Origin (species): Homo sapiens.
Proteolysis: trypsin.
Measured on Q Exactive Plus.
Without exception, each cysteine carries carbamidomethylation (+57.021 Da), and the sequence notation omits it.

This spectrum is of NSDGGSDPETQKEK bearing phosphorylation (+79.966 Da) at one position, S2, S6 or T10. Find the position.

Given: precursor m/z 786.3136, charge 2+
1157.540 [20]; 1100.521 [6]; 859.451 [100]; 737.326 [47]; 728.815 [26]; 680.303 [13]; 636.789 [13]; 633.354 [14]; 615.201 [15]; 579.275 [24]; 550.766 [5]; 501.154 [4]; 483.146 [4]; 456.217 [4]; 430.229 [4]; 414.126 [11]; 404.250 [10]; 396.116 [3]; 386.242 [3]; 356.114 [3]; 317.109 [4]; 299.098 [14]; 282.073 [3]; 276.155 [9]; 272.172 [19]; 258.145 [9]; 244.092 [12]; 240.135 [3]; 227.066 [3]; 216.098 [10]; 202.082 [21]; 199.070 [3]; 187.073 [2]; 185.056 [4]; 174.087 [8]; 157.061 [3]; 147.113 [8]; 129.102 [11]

Ion(s) b2 at 202.082 and b3 at 317.109: match for S6, no match for S2. For y7++ at 430.229, y5 at 633.354 and y7 at 859.451, S6 gives a match and placement on T10 gives none. Site: S6. Peptide: NSDGGS[Phospho]DPETQKEK.

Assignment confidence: 0.99
Peak assignments: [(147.113, "y1"), (276.155, "y2"), (404.250, "y3"), (633.354, "y5"), (859.451, "y7"), (430.229, "y7++"), (202.082, "b2"), (317.109, "b3"), (129.102, "y1-H2O"), (258.145, "y2-H2O"), (386.242, "y3-H2O"), (1100.521, "y10-H3PO4"), (550.766, "y10-H3PO4++"), (1157.540, "y11-H3PO4"), (579.275, "y11-H3PO4++"), (636.789, "y12-H3PO4++"), (680.303, "y13-H3PO4++"), (185.056, "b2-NH3"), (299.098, "b3-H2O"), (414.126, "b5-NH3"), (615.201, "b7-H3PO4"), (174.087, "a2"), (737.326, "prec-H3PO4++")]